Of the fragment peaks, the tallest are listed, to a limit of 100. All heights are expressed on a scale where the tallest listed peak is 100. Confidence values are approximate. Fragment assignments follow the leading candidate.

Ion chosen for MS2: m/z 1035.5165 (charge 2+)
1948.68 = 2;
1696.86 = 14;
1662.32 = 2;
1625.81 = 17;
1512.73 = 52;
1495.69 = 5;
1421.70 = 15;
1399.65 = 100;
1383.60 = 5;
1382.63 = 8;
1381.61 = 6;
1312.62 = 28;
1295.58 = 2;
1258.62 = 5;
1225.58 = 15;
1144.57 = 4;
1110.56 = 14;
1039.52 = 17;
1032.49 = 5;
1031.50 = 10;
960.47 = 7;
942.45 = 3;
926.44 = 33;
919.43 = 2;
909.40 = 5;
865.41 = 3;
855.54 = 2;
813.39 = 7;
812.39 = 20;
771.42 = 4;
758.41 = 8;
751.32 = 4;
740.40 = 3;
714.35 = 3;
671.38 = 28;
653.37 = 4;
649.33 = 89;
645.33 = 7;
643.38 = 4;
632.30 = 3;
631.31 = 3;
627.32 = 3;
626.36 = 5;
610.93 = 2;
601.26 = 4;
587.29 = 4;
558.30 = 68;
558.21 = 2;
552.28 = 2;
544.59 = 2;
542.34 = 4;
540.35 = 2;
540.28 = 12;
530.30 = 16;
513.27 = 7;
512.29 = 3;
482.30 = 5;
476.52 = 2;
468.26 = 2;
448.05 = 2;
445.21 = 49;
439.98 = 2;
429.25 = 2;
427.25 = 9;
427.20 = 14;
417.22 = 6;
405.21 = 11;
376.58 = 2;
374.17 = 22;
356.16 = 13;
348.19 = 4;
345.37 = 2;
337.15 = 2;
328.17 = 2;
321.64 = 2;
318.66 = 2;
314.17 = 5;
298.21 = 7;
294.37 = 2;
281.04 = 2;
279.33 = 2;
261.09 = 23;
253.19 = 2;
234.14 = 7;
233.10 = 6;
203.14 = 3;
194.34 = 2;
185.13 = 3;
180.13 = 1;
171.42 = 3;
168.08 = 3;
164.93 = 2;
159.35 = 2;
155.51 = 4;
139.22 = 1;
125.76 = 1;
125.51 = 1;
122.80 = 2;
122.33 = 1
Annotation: y(2) = 234.14; y(3) = 348.19; y(4) = 405.21; y(5) = 552.28; y(6) = 649.33; y(7) = 812.39; y(8) = 926.44; y(9) = 1039.52; y(10) = 1110.56; y(11) = 1225.58; y(12) = 1312.62; y(13) = 1399.65; y(14) = 1512.73; y(15) = 1625.81; y(16) = 1696.86; b(2) = 261.09; b(3) = 374.17; b(4) = 445.21; b(5) = 558.30; b(6) = 671.38; b(7) = 758.41; b(9) = 960.47; b(10) = 1031.50; b(12) = 1258.62; b(13) = 1421.70; y(6)-H2O = 631.31; y(6)-NH3 = 632.30; y(8)-NH3 = 909.40; y(12)-NH3 = 1295.58; y(13)-NH3 = 1382.63; b(3)-H2O = 356.16; b(4)-H2O = 427.20; b(5)-H2O = 540.28; b(6)-H2O = 653.37; b(7)-H2O = 740.40; a(2) = 233.10; a(4) = 417.22; a(5) = 530.30; internal-IA = 185.13; internal-IAL = 298.21; internal-MIAL = 429.25
Possible peptides:
1. EMIALISSDAINYPFGNSK - very high, 99%
Precursor mass error: +2.2 ppm
Share of listed intensity explained: 81%
Cleavages seen: 16 of 18
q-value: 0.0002
Measured neutral mass: 2069.018 Da
Stretches of unproven order: E1-M2, S18-K19

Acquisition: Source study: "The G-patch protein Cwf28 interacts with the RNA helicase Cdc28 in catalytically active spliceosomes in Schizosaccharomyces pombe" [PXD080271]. organism=Schizosaccharomyces pombe. Experimental condition: strain: h- cwf28-TAP::KanMX4; genotype: Cwf28 C-terminally TAP-tagged; material: tandem affinity purification eluate from cells; treatment: bait: Cwf28-TAP; medium: YE + 5S, 32 °C; extract: tandem affinity purification, tryptic digest. enzyme=trypsin. MS2 spectra: HCD, acquired on LTQ Orbitrap Elite.